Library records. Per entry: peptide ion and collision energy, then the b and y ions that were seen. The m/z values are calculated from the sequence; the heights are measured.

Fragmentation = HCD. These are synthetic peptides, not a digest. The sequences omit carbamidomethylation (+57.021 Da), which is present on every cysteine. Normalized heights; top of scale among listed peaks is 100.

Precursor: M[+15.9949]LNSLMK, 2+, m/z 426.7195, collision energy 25
147.1128 50 y1
261.1267 18 b2
278.1533 38 y2
375.1697 8 b3
391.2374 8 y3
462.2017 5 b4
478.2694 22 y4
575.2858 13 b5
592.3123 100 y5
705.3964 33 y6

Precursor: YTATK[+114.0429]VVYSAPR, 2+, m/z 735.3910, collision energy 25
175.1190 6 y1
265.1183 20 b2
272.1717 34 y2
343.2088 27 y3
430.2408 40 y4
437.2031 11 b4
517.2931 12 y8^2
567.8170 47 y9^2
593.3042 82 y5
603.3355 80 y10^2
648.3351 5 b11^2
653.8593 31 y11^2
679.3409 28 b5
692.3726 71 y6
778.4094 32 b6
791.4410 100 y7
877.4778 34 b7
1033.5789 49 y8
1040.5411 24 b8
1127.5731 15 b9
1134.6266 31 y9
1198.6102 19 b10
1205.6637 32 y10

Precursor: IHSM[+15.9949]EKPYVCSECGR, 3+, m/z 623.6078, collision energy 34
175.1190 5 y1
232.1404 3 y2
251.1503 67 b2
338.1823 5 b3
384.6418 2 y6^2
392.1711 13 y3
485.2177 2 b4
521.2137 10 y4
564.2341 14 y9^2
608.2457 32 y5
614.2603 9 b5
628.2816 8 y10^2
631.2888 3 b10^2
692.8029 3 y11^2
742.3552 5 b6
766.3206 4 y12^2
768.2763 77 y6
809.8365 19 y13^2
867.3447 37 y7
878.3660 2 y14^2
1030.4081 22 y8
1127.4608 100 y9
1255.5558 4 y10
1384.5984 3 y11

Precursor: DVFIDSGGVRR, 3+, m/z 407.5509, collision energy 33
175.1190 31 y1
215.1026 15 b2
244.1586 1 y4^2
272.6693 4 y5^2
316.1854 90 y6^2
331.2201 1 y2
362.1711 1 b3
373.6988 38 y7^2
430.2408 49 y8^2
475.2551 8 b4
487.3099 1 y4
503.7751 100 y9^2
544.3314 3 y5
553.3093 2 y10^2
590.2820 10 b5
631.3634 9 y6
746.3904 15 y7
859.4744 2 y8

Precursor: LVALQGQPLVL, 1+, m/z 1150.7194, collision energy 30
213.1598 37 b2
231.1703 13 y2
284.1969 100 b3
397.2809 38 b4
441.3072 88 y4
525.3395 40 b5
582.3610 34 b6
710.4196 44 b7
807.4723 14 b8
920.5564 16 b9
1019.6248 8 b10

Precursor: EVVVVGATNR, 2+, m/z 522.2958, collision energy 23
229.1183 25 b2
289.1619 2 y2
309.1719 3 y6^2
328.1867 28 b3
358.7061 4 y7^2
390.2096 6 y3
408.2403 9 y8^2
427.2551 28 b4
461.2467 8 y4
518.2681 100 y5
526.3235 13 b5
583.3450 2 b6
617.3365 73 y6
716.4050 43 y7
815.4734 33 y8

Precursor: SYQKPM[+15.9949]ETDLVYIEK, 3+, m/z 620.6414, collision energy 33
147.1128 44 y1
251.1026 52 b2
276.1554 69 y2
276.6550 2 y4^2
326.1892 2 y5^2
379.1612 11 b3
389.2395 52 y3
507.2562 3 b4
548.7344 7 b9^2
552.3028 91 y4
605.2764 2 b10^2
628.8076 3 y10^2
651.3712 49 y5
677.3340 100 y11^2
741.3815 46 y12^2
751.3444 5 b6
764.4553 35 y6
805.4107 17 y13^2
879.4822 33 y7
886.9424 3 y14^2
980.5299 22 y8
1096.4615 12 b9
1109.5725 18 y9
1209.5457 6 b10
1256.6079 5 y10
1308.6140 3 b11
1353.6606 46 y11

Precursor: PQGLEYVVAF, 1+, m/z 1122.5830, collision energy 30
226.1186 50 b2
283.1401 71 b3
396.2242 76 b4
525.2667 96 b5
688.3301 100 b6
787.3985 79 b7
886.4669 25 b8
957.5040 9 b9